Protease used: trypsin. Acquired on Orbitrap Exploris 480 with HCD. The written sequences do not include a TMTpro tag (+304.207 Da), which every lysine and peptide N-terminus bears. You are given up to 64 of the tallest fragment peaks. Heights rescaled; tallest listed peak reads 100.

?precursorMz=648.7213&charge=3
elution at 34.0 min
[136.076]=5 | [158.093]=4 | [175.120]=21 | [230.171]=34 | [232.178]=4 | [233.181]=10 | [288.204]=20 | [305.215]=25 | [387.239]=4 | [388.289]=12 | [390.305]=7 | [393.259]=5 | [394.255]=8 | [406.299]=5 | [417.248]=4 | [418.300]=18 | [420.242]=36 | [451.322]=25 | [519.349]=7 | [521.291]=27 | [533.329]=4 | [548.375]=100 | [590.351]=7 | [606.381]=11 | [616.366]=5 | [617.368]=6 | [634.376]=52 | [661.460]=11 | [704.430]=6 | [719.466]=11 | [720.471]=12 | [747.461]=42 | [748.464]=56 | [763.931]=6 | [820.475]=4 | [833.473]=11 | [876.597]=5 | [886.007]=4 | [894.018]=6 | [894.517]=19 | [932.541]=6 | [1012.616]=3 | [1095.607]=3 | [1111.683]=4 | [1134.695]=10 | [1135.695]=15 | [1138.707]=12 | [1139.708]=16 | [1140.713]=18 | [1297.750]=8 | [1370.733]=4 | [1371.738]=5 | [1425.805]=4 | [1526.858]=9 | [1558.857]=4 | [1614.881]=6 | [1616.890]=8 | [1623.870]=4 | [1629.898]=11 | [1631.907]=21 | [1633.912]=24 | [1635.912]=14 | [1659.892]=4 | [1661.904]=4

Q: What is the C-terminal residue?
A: Arginine, i.e. R.

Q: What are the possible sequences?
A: LTQGEVYKELR
Posterior probability: 0.99

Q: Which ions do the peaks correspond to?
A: 136.076 [immonium Y]; 158.093 [y1-NH3]; 175.120 [y1]; 288.204 [y2]; 305.215 [whole tag]; 390.305 [a1]; 417.248 [y3]; 418.300 [b1]; 519.349 [b2]; 704.430 [b4]; 763.931 [y10++]; 820.475 [b9-NH3++]; 833.473 [b5]; 932.541 [b6]; 1012.616 [y5]; 1095.607 [b7]; 1111.683 [y6]; 1297.750 [y8]; 1425.805 [y9]; 1526.858 [y10]